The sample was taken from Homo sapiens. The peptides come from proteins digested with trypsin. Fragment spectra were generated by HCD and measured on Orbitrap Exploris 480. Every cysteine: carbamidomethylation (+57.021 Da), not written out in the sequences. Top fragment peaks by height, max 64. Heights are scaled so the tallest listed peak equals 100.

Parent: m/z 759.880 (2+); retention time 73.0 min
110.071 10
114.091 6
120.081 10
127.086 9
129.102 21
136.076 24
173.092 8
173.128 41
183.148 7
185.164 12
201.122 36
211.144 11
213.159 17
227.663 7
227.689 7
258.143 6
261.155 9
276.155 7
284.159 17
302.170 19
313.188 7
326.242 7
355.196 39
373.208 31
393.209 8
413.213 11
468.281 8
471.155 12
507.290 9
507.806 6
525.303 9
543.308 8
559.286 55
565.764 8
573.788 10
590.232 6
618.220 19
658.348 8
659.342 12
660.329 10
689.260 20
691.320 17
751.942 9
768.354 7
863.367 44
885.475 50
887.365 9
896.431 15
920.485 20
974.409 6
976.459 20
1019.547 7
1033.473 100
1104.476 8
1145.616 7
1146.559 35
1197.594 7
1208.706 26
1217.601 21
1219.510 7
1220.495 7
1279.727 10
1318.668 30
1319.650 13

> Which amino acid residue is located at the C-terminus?
K, that is, lysine.

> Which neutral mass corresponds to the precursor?
Take the m/z, subtract 1.00728, multiply what remains by 2, and you get 1517.745 Da.

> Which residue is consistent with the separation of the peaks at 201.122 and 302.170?
The match is threonine (T): gap 101.048, residue mass 101.048.

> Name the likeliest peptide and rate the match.
TVTAIGIGDMFHEK (confidence 0.99)

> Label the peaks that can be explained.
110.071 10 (immonium H)
114.091 6 (none)
120.081 10 (immonium F)
127.086 9 (none)
129.102 21 (y1-H2O)
136.076 24 (none)
173.092 8 (internal TA)
173.128 41 (a2)
183.148 7 (none)
185.164 12 (none)
201.122 36 (b2)
211.144 11 (none)
213.159 17 (none)
227.663 7 (none)
227.689 7 (none)
258.143 6 (y2-H2O)
261.155 9 (none)
276.155 7 (y2)
284.159 17 (b3-H2O)
302.170 19 (b3)
313.188 7 (none)
326.242 7 (none)
355.196 39 (b4-H2O)
373.208 31 (b4)
393.209 8 (none)
413.213 11 (y3)
468.281 8 (b5-H2O)
471.155 12 (none)
507.290 9 (none)
507.806 6 (none)
525.303 9 (b6-H2O)
543.308 8 (b6)
559.286 55 (none)
565.764 8 (none)
573.788 10 (y10 2+)
590.232 6 (none)
618.220 19 (none)
658.348 8 (none)
659.342 12 (none)
660.329 10 (none)
689.260 20 (none)
691.320 17 (y5)
751.942 9 (none)
768.354 7 (none)
863.367 44 (y7)
885.475 50 (none)
887.365 9 (none)
896.431 15 (none)
920.485 20 (none)
974.409 6 (none)
976.459 20 (y8)
1019.547 7 (none)
1033.473 100 (y9)
1104.476 8 (none)
1145.616 7 (none)
1146.559 35 (y10)
1197.594 7 (none)
1208.706 26 (none)
1217.601 21 (y11)
1219.510 7 (none)
1220.495 7 (none)
1279.727 10 (none)
1318.668 30 (none)
1319.650 13 (none)

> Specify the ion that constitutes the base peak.
That's y9 at m/z 1033.473, in other words the last 9 residues (GIGDMFHEK), charge 1+.

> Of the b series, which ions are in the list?
b2, b3, b4 and b6.